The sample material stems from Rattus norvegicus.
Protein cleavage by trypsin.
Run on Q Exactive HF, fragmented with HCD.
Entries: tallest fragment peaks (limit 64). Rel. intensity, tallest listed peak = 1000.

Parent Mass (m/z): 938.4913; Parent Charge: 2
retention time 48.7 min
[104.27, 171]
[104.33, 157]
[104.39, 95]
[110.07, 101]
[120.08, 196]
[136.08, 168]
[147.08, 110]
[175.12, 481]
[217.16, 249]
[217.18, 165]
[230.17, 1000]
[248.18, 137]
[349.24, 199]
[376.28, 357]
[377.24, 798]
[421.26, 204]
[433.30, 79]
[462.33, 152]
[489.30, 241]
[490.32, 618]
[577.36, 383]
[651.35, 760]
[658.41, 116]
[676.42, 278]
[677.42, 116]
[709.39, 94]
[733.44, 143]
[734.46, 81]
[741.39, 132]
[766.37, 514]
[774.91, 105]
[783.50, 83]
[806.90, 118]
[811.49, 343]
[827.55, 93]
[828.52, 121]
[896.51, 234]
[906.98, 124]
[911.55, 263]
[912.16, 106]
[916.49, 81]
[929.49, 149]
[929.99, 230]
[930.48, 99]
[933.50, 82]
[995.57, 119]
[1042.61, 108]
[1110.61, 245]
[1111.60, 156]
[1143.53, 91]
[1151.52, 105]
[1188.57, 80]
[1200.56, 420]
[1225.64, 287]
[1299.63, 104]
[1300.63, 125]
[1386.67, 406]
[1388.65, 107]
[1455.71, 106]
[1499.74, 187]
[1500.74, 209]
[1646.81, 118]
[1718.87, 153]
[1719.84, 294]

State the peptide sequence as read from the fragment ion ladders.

Neutral precursor mass: 1874.968 Da, from m/z 938.4913 at charge 2+.

y ions in order from the C-terminus, measured from water plus a proton (19.018):
y1 175.12: +156.10 = R
y3 421.26: +246.14 = perhaps F + V (order unknown)
y5 651.35: +230.09 = perhaps E + T, or M + V (order unknown)
y6 766.37: +115.02 = D
y? 1143.53: +377.16 = residues not identified by this step
y? 1200.56: +57.03 = G
y? 1299.63: +99.07 = V
y? 1386.67: +87.04 = S
y? 1499.74: +113.07 = L/I
MH+ minus the last y ion: 376.24 = F with the terminal +229.16

From the N-terminus, the b series, with one proton (1.007) as its origin:
b1 377.24: +376.23 = F with the terminal +229.16
b2 490.32: +113.08 = L/I
b3 577.36: +87.04 = S
b4 676.42: +99.06 = V
b5 733.44: +57.02 = G
b6 896.51: +163.07 = Y
b7 995.57: +99.06 = V
b8 1110.61: +115.04 = D
b9 1225.64: +115.03 = D
b11 1455.71: +230.07 = a mass that would fit D + D
Mass difference, last b ion to MH+ minus H2O: 402.25 = residues not identified by this step

Result: (tmt)-FLSVGYVDD[gap 230.07][gap 246.14]R, incomplete where a mass is shown. L is written for L/I.

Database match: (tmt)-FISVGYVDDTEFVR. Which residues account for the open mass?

230.07 Da is TE, whose residues add up to 230.090.
246.14 Da is FV, whose residues add up to 246.137.
The peptide's calculated mass is 1874.962 Da.

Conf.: 99%
Marked peaks: 120.08 immonium F, 136.08 immonium Y, 175.12 y1, 230.17 cleaved tag, 349.24 a1, 377.24 b1, 421.26 y3, 462.33 a2, 490.32 b2, 577.36 b3, 651.35 y5, 658.41 b4-H2O, 676.42 b4, 733.44 b5, 766.37 y6, 896.51 b6, 929.49 precursor-H2O++, 929.99 precursor-H2O++ isotope, 995.57 b7, 1110.61 b8, 1143.53 y9, 1200.56 y10, 1225.64 b9, 1299.63 y11, 1300.63 y11 isotope, 1386.67 y12, 1455.71 b11, 1499.74 y13, 1500.74 y13 isotope